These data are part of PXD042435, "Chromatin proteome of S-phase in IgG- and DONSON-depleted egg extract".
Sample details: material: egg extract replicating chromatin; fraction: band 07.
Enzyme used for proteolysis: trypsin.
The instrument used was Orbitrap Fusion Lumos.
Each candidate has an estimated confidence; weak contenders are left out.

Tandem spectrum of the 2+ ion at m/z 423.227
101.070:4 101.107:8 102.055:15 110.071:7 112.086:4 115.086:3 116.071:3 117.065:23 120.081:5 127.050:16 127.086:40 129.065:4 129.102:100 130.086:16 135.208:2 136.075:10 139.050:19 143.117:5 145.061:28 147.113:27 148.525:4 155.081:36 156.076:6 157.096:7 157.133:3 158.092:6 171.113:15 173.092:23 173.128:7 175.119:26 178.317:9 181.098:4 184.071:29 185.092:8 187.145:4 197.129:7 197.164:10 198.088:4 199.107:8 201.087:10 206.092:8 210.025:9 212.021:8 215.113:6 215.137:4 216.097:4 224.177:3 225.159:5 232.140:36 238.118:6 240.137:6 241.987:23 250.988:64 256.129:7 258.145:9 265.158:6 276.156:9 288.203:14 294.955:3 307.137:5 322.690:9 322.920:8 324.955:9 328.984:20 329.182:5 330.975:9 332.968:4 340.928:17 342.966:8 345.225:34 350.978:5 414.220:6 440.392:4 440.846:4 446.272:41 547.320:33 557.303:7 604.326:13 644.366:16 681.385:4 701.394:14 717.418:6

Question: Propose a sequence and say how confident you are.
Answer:
- GSGPTTLGR - 0.99

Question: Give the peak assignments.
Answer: 175.119 [y1], 232.140 [y2], 345.225 [y3], 446.272 [y4], 547.320 [y5], 644.366 [y6], 322.690 [y6++], 701.394 [y7], 145.061 [b2], 158.092 [y1-NH3], 215.113 [y2-NH3], 265.158 [y5-H2O++], 127.050 [b2-H2O], 184.071 [b3-H2O], 117.065 [a2], 414.220 [prec-H2O++], 238.118 [internal-GPT-H2O], 256.129 [internal-GPT], 112.086 [immonium R-NH3]